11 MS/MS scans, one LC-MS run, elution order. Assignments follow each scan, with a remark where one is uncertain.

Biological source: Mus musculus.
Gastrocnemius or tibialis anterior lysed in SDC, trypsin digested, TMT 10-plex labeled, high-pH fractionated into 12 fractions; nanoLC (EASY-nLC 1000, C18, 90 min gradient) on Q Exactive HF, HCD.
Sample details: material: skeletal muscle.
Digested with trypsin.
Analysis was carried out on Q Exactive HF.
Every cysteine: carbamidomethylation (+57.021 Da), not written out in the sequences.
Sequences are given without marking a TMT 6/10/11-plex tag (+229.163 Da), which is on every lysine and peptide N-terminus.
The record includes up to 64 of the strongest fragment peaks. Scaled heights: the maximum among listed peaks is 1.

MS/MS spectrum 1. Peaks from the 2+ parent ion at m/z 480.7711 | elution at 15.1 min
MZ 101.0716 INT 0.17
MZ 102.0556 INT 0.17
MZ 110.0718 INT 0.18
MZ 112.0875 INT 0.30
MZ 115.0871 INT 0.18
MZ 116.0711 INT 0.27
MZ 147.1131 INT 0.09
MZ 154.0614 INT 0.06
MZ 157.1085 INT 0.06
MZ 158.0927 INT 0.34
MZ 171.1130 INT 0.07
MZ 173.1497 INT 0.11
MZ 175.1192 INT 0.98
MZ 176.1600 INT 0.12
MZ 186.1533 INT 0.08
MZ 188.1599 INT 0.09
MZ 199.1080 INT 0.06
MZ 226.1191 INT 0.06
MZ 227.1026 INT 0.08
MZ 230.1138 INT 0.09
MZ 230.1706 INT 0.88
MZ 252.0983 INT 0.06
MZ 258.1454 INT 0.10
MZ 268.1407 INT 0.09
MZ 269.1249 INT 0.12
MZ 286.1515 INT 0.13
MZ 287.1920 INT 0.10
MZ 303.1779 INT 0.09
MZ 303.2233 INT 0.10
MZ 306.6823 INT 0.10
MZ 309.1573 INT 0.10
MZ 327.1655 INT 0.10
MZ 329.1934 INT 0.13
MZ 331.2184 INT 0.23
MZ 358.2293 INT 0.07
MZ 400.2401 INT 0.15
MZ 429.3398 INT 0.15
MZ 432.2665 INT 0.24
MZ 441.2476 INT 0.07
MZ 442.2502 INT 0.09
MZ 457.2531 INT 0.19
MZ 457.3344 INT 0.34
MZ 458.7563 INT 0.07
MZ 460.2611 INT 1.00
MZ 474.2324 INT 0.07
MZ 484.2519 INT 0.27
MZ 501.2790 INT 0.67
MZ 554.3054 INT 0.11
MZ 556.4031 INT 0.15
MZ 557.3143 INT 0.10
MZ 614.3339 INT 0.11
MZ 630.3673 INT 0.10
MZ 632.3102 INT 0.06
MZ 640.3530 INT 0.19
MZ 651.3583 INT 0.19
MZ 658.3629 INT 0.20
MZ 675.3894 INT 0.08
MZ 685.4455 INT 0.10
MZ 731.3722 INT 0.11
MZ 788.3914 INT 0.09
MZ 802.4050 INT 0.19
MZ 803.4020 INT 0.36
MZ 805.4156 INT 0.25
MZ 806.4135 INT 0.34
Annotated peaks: no assignments
Candidate: unidentified

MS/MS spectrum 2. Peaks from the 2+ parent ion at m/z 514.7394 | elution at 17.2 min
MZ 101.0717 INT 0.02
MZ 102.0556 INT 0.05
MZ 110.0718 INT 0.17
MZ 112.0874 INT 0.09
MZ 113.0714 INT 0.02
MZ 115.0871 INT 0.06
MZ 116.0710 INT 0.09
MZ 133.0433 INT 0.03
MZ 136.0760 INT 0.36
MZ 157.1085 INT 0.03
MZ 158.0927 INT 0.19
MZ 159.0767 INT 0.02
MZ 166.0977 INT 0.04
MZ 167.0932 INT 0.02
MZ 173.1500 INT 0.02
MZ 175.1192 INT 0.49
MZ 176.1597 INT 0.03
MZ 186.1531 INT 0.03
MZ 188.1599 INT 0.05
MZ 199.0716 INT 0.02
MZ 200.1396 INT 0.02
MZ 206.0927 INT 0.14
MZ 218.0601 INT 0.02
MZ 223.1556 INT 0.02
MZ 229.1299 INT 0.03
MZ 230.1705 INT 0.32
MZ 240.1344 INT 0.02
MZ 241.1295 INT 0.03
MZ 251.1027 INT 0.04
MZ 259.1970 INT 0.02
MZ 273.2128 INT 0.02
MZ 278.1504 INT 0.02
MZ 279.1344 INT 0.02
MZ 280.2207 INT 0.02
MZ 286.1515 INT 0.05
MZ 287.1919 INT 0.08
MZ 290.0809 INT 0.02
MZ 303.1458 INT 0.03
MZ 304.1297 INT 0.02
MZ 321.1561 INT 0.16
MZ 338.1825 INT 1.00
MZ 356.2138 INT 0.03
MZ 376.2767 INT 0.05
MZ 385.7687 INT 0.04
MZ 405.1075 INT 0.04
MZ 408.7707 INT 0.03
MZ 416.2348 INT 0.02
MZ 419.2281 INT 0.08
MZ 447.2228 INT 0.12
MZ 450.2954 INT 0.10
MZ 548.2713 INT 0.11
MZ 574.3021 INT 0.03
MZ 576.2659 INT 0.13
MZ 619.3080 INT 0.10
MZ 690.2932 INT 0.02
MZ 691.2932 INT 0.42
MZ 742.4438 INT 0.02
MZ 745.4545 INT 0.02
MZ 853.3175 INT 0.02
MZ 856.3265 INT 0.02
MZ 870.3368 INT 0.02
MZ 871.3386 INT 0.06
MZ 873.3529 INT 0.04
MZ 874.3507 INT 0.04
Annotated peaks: no assignments
Candidate: not identified

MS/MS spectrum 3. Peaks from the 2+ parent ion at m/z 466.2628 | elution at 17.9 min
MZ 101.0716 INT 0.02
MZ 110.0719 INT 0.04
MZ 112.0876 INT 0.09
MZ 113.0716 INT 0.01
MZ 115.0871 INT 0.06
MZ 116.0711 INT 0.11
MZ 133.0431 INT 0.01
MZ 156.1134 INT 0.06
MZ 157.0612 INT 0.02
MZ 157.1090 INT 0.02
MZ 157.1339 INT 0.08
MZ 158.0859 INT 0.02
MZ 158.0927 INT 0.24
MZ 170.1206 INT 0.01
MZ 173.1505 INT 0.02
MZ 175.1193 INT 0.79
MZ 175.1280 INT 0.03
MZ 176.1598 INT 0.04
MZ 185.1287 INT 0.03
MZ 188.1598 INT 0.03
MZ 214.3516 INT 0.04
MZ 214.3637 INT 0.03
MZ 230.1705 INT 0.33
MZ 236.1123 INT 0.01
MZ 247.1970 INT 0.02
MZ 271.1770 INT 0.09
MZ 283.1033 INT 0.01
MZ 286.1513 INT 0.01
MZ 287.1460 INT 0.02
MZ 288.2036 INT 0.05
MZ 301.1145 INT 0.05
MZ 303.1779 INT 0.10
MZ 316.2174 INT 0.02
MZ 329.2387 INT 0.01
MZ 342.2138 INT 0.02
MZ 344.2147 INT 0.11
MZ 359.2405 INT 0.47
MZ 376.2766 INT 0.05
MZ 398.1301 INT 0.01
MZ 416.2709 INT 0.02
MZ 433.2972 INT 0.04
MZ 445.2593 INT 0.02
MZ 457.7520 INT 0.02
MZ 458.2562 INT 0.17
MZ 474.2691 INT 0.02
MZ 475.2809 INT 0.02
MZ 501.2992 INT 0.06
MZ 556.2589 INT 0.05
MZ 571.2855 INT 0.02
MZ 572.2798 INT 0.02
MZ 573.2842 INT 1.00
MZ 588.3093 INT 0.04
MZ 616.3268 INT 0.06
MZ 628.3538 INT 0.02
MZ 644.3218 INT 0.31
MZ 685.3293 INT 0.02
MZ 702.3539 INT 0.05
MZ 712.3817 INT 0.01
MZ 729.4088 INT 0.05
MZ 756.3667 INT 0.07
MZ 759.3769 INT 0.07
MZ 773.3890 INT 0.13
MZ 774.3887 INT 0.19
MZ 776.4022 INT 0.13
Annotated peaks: no assignments
Candidate: not identified

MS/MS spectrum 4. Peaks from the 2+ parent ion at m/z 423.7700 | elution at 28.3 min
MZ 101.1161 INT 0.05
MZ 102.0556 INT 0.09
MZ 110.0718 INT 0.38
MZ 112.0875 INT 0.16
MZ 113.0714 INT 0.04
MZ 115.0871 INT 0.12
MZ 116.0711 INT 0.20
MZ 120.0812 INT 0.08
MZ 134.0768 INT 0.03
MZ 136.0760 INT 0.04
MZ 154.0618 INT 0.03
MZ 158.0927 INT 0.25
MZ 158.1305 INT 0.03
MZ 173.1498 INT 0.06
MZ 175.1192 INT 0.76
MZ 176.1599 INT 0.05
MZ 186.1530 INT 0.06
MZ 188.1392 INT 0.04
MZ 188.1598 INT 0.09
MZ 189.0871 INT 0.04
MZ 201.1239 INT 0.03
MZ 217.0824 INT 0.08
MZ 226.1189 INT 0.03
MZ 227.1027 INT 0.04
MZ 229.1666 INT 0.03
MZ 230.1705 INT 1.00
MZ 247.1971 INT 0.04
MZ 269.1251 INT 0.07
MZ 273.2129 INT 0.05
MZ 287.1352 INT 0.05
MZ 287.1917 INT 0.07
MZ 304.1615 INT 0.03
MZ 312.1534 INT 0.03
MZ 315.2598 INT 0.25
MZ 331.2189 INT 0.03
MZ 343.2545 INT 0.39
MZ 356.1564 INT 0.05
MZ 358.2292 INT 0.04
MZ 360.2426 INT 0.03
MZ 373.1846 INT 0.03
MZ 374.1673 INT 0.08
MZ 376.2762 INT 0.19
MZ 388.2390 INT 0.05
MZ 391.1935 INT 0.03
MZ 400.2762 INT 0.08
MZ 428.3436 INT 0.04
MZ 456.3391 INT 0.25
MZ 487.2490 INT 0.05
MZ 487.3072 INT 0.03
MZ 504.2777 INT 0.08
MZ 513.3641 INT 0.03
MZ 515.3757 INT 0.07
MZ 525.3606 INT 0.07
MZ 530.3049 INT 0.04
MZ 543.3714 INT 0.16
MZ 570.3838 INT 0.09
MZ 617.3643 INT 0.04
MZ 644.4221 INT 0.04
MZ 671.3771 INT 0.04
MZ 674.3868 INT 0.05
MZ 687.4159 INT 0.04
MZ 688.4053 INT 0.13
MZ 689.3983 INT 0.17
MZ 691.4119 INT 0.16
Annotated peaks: no assignments
Candidate: unassigned

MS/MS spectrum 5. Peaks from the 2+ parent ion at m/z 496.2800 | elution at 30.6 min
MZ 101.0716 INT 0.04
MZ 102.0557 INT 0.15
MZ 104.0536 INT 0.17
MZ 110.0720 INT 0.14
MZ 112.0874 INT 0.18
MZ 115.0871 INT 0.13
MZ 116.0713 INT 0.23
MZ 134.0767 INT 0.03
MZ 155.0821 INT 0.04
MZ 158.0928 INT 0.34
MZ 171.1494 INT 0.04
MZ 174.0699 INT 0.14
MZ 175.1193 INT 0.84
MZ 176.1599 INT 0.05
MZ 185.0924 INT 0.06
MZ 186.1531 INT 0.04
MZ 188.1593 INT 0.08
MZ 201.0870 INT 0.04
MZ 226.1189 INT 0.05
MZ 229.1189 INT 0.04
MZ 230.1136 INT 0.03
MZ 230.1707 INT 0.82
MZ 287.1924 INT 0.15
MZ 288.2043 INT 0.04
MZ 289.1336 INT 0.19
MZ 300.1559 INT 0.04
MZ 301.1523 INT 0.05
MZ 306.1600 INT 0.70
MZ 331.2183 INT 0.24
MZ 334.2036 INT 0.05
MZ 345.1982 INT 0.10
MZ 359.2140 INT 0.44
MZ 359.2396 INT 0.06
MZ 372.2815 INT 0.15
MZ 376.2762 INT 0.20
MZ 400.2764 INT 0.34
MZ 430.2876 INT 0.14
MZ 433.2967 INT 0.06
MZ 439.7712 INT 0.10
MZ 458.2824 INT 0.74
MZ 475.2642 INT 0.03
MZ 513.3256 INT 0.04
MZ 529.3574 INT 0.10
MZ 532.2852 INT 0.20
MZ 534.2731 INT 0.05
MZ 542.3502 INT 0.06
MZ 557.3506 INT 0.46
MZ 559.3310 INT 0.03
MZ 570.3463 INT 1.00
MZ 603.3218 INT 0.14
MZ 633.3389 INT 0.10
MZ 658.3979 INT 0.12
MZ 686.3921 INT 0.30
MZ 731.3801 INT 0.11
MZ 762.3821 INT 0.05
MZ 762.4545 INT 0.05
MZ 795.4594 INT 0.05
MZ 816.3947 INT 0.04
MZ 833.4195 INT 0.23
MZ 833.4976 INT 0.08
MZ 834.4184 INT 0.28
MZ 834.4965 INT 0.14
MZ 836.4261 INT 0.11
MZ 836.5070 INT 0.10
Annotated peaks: no assignments
Candidate: no confident match

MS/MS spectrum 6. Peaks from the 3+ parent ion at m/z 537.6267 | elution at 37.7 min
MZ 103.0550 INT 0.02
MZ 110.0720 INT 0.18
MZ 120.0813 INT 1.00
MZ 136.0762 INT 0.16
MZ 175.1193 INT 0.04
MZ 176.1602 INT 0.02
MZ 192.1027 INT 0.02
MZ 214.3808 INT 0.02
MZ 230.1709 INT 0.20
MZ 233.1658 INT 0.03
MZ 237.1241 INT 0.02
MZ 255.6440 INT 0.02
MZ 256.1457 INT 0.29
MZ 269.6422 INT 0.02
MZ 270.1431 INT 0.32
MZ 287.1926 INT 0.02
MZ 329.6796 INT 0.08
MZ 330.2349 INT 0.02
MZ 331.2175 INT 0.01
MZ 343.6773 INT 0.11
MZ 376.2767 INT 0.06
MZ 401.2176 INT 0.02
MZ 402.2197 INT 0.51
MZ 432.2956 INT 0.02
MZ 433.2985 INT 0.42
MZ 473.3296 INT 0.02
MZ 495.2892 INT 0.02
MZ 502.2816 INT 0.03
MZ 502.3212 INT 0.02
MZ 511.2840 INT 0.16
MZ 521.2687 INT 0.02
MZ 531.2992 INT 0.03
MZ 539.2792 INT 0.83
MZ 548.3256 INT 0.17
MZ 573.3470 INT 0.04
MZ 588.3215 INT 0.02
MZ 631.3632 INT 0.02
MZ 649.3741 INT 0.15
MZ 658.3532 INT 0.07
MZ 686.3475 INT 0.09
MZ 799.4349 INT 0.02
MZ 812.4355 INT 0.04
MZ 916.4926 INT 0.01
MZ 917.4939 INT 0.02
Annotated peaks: no assignments
Candidate: not identified

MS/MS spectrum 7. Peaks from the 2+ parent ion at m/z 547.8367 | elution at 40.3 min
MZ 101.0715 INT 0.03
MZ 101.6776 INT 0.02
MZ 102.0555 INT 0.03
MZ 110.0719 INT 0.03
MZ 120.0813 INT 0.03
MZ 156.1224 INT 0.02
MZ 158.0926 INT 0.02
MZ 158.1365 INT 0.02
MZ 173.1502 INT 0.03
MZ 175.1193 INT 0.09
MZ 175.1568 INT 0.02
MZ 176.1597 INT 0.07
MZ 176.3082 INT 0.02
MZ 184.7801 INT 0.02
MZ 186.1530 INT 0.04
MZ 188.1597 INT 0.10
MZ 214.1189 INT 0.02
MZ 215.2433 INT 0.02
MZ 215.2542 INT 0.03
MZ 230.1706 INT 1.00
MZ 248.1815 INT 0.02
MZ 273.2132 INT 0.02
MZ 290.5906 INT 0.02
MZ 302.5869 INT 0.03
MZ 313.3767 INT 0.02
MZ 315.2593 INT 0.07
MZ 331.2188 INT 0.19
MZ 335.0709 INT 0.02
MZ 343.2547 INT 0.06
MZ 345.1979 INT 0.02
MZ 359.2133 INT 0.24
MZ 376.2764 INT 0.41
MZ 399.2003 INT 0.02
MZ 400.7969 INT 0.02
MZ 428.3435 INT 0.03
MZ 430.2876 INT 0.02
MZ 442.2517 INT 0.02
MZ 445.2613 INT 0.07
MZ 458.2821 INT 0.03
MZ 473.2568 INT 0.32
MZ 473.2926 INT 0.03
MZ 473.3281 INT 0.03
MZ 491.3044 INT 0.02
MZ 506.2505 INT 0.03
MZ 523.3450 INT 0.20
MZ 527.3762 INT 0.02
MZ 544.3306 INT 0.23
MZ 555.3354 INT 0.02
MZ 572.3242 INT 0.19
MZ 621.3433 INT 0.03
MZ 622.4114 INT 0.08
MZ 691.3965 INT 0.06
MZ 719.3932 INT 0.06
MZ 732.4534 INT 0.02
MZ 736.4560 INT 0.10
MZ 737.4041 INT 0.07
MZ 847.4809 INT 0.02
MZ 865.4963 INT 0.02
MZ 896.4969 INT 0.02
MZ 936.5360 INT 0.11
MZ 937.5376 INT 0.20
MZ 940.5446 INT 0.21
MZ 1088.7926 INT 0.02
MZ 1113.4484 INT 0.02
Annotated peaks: no assignments
Candidate: no peptide assigned

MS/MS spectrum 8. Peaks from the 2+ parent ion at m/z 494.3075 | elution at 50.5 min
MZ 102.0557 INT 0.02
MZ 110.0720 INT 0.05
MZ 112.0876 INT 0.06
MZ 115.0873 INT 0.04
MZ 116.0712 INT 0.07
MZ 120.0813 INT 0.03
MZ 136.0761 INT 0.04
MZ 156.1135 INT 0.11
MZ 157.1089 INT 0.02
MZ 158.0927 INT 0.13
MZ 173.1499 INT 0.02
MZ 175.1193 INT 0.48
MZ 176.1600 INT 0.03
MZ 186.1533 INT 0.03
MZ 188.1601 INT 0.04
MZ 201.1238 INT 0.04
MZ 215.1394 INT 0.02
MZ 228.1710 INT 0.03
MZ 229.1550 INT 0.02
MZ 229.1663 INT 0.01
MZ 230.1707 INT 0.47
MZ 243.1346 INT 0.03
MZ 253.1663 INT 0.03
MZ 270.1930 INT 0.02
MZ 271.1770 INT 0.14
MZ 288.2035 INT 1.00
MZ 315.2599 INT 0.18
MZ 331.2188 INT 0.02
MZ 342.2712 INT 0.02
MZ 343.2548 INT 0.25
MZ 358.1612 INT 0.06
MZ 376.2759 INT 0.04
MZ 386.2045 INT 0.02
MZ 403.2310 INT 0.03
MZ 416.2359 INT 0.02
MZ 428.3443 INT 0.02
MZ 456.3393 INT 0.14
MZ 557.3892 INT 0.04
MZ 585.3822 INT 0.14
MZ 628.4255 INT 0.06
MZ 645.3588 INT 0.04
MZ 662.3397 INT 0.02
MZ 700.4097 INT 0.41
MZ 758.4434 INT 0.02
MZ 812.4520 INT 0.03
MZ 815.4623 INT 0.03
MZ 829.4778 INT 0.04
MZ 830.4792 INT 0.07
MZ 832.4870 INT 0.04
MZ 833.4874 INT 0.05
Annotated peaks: no assignments
Candidate: none found

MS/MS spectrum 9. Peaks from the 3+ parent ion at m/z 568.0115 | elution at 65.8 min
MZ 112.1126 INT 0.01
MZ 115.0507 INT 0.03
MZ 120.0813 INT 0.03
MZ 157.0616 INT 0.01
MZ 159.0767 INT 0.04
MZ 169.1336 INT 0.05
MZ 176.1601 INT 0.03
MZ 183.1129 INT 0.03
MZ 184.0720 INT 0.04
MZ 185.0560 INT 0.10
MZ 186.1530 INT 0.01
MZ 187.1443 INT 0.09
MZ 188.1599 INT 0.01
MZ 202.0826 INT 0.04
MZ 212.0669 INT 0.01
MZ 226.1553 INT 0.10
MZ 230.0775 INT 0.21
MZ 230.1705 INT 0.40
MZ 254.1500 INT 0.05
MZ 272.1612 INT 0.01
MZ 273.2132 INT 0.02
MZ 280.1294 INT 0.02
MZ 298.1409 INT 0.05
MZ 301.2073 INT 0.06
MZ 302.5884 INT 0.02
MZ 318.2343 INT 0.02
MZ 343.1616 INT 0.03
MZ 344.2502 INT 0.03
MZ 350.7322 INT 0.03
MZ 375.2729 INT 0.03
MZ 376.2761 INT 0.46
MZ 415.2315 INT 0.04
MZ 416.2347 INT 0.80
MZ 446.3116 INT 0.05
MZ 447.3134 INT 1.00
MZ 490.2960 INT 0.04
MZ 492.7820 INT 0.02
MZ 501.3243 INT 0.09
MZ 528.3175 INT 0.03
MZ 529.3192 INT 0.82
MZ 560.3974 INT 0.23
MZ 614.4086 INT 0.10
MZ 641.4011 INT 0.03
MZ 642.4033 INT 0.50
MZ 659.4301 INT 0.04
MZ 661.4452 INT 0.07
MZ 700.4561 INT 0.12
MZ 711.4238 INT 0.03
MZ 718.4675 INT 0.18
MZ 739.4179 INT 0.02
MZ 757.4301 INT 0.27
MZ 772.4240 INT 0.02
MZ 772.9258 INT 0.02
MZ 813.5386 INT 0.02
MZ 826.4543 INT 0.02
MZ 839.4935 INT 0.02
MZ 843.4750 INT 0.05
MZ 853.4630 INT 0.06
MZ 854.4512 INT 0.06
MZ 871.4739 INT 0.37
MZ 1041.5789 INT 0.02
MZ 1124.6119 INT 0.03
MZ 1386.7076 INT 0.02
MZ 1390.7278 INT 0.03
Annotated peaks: no assignments
Candidate: none found

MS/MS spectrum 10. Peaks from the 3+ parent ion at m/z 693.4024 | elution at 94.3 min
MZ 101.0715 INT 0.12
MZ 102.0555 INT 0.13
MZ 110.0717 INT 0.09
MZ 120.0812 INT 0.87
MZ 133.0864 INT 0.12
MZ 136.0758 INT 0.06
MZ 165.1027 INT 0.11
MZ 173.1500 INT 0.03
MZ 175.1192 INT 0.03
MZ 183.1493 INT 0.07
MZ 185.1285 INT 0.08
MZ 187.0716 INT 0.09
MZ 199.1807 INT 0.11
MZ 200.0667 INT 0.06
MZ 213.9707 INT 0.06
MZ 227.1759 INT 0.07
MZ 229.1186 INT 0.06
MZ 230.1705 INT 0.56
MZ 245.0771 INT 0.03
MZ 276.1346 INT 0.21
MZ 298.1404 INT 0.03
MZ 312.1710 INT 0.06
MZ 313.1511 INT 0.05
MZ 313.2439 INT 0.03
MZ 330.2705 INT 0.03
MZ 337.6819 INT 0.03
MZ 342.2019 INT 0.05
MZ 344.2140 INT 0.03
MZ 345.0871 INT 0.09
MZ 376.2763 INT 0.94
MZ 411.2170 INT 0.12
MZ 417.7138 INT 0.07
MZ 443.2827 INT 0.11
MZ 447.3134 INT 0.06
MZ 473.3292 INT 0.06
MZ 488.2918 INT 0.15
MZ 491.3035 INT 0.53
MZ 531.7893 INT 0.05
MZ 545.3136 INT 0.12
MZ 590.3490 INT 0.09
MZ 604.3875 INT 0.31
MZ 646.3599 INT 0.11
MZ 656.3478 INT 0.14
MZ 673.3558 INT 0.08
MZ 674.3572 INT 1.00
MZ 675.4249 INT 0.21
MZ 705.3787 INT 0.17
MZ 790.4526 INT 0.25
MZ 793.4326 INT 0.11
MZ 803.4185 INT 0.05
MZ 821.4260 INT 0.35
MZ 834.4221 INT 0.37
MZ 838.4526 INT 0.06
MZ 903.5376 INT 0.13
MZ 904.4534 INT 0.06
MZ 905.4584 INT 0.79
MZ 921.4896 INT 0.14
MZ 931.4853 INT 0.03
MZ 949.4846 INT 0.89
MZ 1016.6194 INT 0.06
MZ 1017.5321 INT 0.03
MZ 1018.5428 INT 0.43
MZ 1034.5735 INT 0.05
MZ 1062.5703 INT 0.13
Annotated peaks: no assignments
Candidate: not identified

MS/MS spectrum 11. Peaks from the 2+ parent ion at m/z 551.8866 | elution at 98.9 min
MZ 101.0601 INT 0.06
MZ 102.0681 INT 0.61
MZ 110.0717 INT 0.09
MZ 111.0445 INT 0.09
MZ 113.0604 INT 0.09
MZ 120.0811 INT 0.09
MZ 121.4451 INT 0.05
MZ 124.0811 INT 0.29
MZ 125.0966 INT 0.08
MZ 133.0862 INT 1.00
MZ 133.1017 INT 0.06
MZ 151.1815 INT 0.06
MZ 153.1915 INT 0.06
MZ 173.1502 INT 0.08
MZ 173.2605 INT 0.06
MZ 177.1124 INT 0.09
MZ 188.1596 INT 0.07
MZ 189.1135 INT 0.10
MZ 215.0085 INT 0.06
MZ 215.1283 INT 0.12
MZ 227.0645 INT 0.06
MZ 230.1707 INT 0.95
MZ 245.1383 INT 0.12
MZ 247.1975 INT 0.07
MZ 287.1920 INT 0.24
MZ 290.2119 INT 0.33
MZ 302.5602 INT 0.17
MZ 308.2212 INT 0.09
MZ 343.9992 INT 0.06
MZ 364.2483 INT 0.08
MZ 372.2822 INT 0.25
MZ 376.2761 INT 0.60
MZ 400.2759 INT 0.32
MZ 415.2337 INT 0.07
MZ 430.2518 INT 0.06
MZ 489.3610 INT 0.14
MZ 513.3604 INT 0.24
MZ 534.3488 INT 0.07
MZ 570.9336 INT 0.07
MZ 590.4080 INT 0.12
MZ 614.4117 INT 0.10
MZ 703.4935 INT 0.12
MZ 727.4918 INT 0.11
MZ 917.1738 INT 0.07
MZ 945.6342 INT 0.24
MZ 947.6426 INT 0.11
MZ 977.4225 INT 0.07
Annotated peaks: no assignments
Candidate: unknown